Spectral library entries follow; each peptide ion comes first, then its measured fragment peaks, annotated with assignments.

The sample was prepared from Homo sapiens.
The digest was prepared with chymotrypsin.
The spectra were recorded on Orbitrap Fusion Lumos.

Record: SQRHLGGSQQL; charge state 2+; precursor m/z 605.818
101.070	18	immonium Q
101.077	3	?
105.065	5	?
110.071	37	immonium H
120.081	5	?
125.056	3	?
128.007	3	?
129.102	28	?
132.102	5	y1+
133.060	5	?
136.076	7	?
146.804	5	?
156.076	13	?
163.130	4	?
169.277	4	?
178.336	14	?
201.122	12	?
216.097	13	b2+
240.097	7	?
242.149	24	y2-H2O+
243.133	33	y2-NH3+
260.159	25	y2+
348.393	5	?
353.182	5	?
368.697	7	b7++
370.207	9	y3-H2O+
372.198	19	b3+
411.720	7	?
412.213	11	b8++
420.721	7	?
453.238	9	?
458.208	6	?
462.244	17	?
467.237	33	b9-H2O++
467.723	9	b9-NH3++
476.243	51	b9++
484.751	31	?
509.256	34	b4+
510.754	7	?
515.498	6	?
526.268	24	?
531.269	6	b10-H2O++
531.760	25	b10-NH3++
532.253	11	?
537.026	7	?
540.269	100	b10++
540.763	54	?
549.271	22	?
574.302	7	?
577.307	7	?
588.300	9	?
588.791	10	?
594.342	10	a5+
596.815	18	p-H2O++
597.302	70	p-NH3++
601.547	10	?
601.817	10	?
622.343	43	b5+
629.541	6	?
652.636	7	?
654.104	7	?
679.364	19	b6+
736.384	19	b7+
805.403	12	b8-H2O+
822.409	7	y8-NH3+
823.415	18	b8+
923.480	17	a9+
951.474	63	b9+
978.476	6	?
Posterior probability: 99%